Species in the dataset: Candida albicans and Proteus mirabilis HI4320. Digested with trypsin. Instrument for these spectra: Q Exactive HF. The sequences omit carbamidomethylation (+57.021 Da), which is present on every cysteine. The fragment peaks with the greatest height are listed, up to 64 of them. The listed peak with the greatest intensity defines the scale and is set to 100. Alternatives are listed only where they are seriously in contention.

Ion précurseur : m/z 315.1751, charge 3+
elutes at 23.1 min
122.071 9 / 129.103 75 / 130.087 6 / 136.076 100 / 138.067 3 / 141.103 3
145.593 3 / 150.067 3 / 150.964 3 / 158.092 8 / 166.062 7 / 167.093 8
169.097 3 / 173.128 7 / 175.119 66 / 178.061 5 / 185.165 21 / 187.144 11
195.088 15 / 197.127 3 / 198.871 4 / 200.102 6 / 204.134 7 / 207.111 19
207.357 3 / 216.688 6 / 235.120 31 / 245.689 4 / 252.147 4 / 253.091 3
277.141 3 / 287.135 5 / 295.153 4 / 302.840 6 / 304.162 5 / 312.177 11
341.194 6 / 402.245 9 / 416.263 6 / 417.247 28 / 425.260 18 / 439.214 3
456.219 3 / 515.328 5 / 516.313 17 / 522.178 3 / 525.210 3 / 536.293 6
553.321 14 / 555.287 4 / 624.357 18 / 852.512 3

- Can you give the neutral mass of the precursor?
  Taking the proton mass 1.00728 off the m/z and then multiplying by 3 gives 942.503 Da.

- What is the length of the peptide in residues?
  It contains 8 residues.

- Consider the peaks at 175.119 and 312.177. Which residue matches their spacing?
  Measured gap 137.058 versus residue mass 137.059: a match to histidine (H).

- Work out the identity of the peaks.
  * 175.119 = y1 +R
* 312.177 = y2 +H
* 425.260 = y3 +L
* 553.321 = y4 +Q
* 624.357 = y5 +A
* 158.092 = y1-NH3
* 295.153 = y2-NH3
* 536.293 = y4-NH3
* 129.103 = a2
* 200.102 = internal AQ
* 136.076 = imm Y

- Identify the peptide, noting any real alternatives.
  GVYAQLHR [very high]

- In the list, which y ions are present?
  y1, y2, y3, y4 and y5.

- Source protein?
  Lipid A export ATP-binding/permease protein (msbA, B4ET30, Proteus mirabilis), residues 569 to 576.

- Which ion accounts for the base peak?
  m/z 136.076 is assigned as imm Y, that is, the immonium ion of tyrosine.